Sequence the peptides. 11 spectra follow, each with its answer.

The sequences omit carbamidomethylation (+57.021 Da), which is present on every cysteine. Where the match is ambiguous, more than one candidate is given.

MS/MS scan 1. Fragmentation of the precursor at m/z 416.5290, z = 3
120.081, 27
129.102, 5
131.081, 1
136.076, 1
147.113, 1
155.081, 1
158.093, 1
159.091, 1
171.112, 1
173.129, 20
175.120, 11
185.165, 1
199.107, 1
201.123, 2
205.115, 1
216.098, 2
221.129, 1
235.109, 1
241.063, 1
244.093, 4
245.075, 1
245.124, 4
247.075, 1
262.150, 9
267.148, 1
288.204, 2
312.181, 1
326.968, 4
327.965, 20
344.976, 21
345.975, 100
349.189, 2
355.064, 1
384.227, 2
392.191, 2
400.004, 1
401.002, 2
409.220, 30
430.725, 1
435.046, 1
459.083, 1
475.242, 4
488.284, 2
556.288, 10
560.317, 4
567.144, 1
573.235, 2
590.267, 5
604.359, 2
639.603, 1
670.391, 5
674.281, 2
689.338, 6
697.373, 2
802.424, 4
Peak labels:
175.12 y1
262.15 y2
409.22 y3
205.12 y3^2
556.29 y4
158.09 y1-NH3
245.12 y2-NH3
392.19 y3-NH3
244.09 b4-NH3^2
573.24 b5-H2O
674.28 b6-H2O
120.08 immonium F
First choice: KMDESTFFSR (prob. 90%)
Formula: C54H82N14O18S | Monoisotopic mass: 1246.5652 Da | Protein's organism: Trichoplusia ni

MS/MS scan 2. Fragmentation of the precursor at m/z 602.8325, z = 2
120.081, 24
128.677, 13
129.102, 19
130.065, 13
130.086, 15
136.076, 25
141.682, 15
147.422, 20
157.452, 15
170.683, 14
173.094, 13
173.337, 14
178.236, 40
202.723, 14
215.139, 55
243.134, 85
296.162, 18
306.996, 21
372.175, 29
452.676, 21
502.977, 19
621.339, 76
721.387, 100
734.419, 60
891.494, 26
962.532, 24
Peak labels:
621.34 y7
734.42 y8
962.53 y10
243.13 b2
372.18 b3
129.10 y1-H2O
130.09 y1-NH3
215.14 a2
120.08 immonium F
First choice: LEEVIGVGGFGK (prob. 90%)
Formula: C55H89N13O17 | Monoisotopic mass: 1203.6499 Da

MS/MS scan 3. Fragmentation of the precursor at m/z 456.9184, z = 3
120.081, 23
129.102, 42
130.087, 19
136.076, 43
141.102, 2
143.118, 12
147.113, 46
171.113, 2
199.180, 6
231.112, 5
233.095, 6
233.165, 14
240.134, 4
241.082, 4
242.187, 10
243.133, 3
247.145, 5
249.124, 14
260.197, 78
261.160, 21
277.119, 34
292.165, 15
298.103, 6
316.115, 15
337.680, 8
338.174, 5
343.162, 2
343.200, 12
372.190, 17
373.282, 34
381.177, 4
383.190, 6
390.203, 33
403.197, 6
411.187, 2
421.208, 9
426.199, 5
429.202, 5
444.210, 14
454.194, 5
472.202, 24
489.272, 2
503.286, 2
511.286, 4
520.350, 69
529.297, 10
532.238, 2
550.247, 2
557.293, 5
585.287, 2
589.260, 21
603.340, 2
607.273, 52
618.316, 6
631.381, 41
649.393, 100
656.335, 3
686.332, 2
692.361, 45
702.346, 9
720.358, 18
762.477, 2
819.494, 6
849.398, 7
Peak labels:
147.11 y1
260.20 y2
373.28 y3
520.35 y4
649.39 y5
762.48 y6
819.49 y7
603.34 y10^2
292.17 b2
421.21 b3
550.25 b4
607.27 b5
720.36 b6
849.40 b7
129.10 y1-H2O
130.09 y1-NH3
242.19 y2-H2O
631.38 y5-H2O
403.20 b3-H2O
532.24 b4-H2O
589.26 b5-H2O
702.35 b6-H2O
692.36 a6
143.12 internal GI-CO
171.11 internal GI
233.17 internal FL-CO
243.13 internal IE
249.12 internal EF-CO
261.16 internal FL
277.12 internal EF
298.10 internal EEG-H2O
316.12 internal EEG
372.19 internal IEF-H2O
390.20 internal IEF
444.21 internal KEEG
503.29 internal IEFL
120.08 immonium F
136.08 immonium Y
First choice: YKEEGIEFLLK (prob. 99%)
Formula: C65H101N13O19 | Monoisotopic mass: 1367.7337 Da | Protein's organism: Trichoplusia ni

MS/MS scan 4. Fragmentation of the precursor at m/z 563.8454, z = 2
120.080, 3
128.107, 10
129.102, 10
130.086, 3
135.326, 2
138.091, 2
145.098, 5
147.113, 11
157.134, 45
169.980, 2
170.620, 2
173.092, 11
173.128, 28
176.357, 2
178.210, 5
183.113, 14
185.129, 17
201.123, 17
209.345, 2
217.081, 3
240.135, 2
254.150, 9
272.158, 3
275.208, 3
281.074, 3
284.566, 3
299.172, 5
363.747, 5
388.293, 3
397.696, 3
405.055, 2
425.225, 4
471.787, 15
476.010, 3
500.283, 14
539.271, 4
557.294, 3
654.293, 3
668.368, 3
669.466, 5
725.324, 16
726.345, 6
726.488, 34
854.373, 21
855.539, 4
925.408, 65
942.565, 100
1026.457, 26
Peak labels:
147.11 y1
275.21 y2
388.29 y3
669.47 y6
726.49 y7
363.75 y7^2
855.54 y8
942.57 y9
471.79 y9^2
185.13 b2
272.16 b3
668.37 b7
129.10 y1-H2O
130.09 y1-NH3
254.15 b3-H2O
157.13 a2
173.13 internal IS-CO
183.11 internal IS-H2O
201.12 internal IS
217.08 internal SE
First choice: AISEGPLALKK (prob. 99%)
Formula: C51H91N13O15 | Monoisotopic mass: 1125.6758 Da | Protein's organism: Trichoplusia ni

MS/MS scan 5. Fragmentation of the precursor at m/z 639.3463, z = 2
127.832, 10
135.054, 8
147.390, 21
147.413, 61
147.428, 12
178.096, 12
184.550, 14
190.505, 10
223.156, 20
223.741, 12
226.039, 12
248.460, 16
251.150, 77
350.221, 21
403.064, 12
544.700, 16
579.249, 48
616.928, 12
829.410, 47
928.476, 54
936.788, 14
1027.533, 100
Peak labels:
829.41 y7
928.48 y8
1027.53 y9
251.15 b2
350.22 b3
223.16 a2
First choice: LHVVNAGHQFR (prob. 90%)
Formula: C57H88N20O14 | Monoisotopic mass: 1276.6789 Da | Protein's organism: Trichoplusia ni

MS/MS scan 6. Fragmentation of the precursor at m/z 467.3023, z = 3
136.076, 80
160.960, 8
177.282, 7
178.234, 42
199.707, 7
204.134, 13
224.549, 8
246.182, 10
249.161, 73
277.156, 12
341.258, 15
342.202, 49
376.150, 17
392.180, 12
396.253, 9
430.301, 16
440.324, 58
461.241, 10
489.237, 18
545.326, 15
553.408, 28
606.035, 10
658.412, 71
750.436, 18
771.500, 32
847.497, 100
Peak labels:
246.18 y2
750.44 y6
847.50 y7
341.26 b3
440.32 b4
553.41 b5
342.20 internal DLI
376.15 internal PYD
392.18 internal YDL
489.24 internal LPYD
136.08 immonium Y
First choice: KLVVLPYDLIVK (prob. 90%)
Formula: C69H118N14O16 | Monoisotopic mass: 1398.8850 Da

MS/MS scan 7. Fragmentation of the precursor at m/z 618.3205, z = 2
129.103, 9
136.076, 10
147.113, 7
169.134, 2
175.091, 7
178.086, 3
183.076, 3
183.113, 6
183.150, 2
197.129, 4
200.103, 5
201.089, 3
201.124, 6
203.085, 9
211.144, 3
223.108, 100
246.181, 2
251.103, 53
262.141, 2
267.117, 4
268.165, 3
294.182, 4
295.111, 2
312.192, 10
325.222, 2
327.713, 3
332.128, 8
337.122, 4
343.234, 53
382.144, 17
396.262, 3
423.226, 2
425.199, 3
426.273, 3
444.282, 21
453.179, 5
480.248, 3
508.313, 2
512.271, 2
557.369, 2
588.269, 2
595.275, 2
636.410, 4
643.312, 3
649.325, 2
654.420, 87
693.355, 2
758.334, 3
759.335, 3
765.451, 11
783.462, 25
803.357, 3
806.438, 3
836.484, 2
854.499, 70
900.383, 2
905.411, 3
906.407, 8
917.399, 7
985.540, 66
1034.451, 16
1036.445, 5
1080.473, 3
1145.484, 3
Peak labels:
147.11 y1
246.18 y2
343.23 y3
444.28 y4
557.37 y5
654.42 y6
327.71 y6^2
783.46 y7
854.50 y8
985.54 y9
251.10 b2
382.14 b3
453.18 b4
129.10 y1-H2O
325.22 y3-H2O
426.27 y4-H2O
636.41 y6-H2O
765.45 y7-H2O
836.48 y8-H2O
223.11 a2
169.13 internal PV-CO
175.09 internal MA-CO
183.08 internal AE-H2O
183.15 internal PI-CO
197.13 internal PV
201.09 internal AE
203.09 internal MA
211.14 internal PI
267.12 internal YM-CO
294.18 internal PIT-H2O
295.11 internal YM
312.19 internal PIT
332.13 internal MAE
508.31 internal PITPV
136.08 immonium Y
First choice: SYMAEPITPVK (prob. 99%)
Formula: C56H90N12O17S | Monoisotopic mass: 1234.6268 Da | Protein's organism: Trichoplusia ni

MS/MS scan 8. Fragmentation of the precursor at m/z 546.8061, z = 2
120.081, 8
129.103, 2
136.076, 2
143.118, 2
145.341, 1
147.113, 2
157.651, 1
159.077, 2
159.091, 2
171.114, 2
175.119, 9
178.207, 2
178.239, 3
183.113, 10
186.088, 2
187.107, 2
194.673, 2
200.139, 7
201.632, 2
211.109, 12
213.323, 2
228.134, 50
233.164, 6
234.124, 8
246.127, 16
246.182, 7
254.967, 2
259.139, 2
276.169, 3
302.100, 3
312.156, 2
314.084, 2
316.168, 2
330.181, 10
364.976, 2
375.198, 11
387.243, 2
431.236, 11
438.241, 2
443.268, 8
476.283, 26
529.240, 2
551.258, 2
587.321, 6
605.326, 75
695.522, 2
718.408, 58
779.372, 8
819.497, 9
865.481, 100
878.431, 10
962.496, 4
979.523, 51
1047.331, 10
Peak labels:
175.12 y1
276.17 y2
476.28 y4
605.33 y5
718.41 y6
865.48 y7
979.52 y8
228.13 b2
259.14 y2-NH3
587.32 y5-H2O
962.50 y8-NH3
211.11 b2-NH3
200.14 a2
120.08 immonium F
First choice: INFLETVTR (prob. 99%)
Formula: C49H81N13O15 | Monoisotopic mass: 1091.5975 Da | Protein's organism: Trichoplusia ni

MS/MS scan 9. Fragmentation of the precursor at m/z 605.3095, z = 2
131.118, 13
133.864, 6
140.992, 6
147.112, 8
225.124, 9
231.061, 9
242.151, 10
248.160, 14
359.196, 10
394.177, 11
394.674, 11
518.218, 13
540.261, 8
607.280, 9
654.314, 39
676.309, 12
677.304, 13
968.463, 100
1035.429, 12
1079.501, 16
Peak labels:
147.11 y1
248.16 y2
540.26 y4
654.31 y5
968.46 y8
242.15 b2
359.20 y3-H2O
1079.50 y9-NH3
225.12 b2-NH3
First choice: IQNSINYETK (prob. 99%)
Formula: C52H84N14O19 | Monoisotopic mass: 1208.6037 Da

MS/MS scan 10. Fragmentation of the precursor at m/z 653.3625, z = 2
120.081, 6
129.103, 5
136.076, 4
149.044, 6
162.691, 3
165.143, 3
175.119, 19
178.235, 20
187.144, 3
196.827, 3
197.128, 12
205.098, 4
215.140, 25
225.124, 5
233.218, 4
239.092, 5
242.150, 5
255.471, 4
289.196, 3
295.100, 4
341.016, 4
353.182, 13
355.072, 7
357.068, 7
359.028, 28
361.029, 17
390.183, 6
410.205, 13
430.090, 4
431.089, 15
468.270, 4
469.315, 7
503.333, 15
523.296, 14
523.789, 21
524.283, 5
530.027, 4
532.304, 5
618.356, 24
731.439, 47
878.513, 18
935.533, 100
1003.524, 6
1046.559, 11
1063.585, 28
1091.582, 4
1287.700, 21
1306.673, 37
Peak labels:
175.12 y1
503.33 y4
618.36 y5
731.44 y6
878.51 y7
935.53 y8
468.27 y8^2
1063.59 y9
532.30 y9^2
1003.52 b9
1046.56 y9-NH3
523.30 y9-H2O^2
523.79 y9-NH3^2
225.12 b2-H2O
353.18 b3-H2O
410.21 b4-H2O
215.14 a2
205.10 internal GF
242.15 internal LQ
120.08 immonium F
First choice: ELQGFLDSIKR (prob. 99%)
Formula: C58H96N16O18 | Monoisotopic mass: 1304.7089 Da

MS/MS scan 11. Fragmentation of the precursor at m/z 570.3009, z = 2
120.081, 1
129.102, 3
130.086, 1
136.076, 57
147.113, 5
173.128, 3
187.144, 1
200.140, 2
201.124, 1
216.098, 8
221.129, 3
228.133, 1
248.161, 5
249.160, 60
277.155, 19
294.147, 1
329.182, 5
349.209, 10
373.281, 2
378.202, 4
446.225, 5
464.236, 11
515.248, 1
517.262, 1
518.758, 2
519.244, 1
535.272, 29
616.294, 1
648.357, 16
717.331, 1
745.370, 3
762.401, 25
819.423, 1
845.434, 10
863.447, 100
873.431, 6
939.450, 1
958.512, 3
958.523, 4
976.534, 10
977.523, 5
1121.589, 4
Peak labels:
147.11 y1
248.16 y2
349.21 y3
464.24 y4
535.27 y5
648.36 y6
762.40 y7
863.45 y8
976.53 y9
277.16 b2
378.20 b3
129.10 y1-H2O
130.09 y1-NH3
446.23 y4-H2O
517.26 y5-H2O
745.37 y7-NH3
845.43 y8-H2O
958.52 y9-H2O
249.16 a2
200.14 internal NI-CO
216.10 internal TN
228.13 internal NI
329.18 internal LTN
136.08 immonium Y
First choice: YLTNIADTTK (prob. 99%)
Formula: C50H82N12O18 | Monoisotopic mass: 1138.5870 Da | Protein's organism: Trichoplusia ni

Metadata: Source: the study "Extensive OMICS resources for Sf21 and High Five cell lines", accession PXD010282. The study's record names Spodoptera frugiperda and Trichoplusia ni. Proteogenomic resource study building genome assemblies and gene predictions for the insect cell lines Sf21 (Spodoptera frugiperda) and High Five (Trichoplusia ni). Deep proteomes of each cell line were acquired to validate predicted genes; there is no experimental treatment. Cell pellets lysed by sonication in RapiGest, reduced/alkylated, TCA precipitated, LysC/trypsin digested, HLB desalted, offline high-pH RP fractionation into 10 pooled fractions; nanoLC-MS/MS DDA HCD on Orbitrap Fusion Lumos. Protease used: trypsin. Fragments with a clear isotope pattern were recalculated as singly charged ions.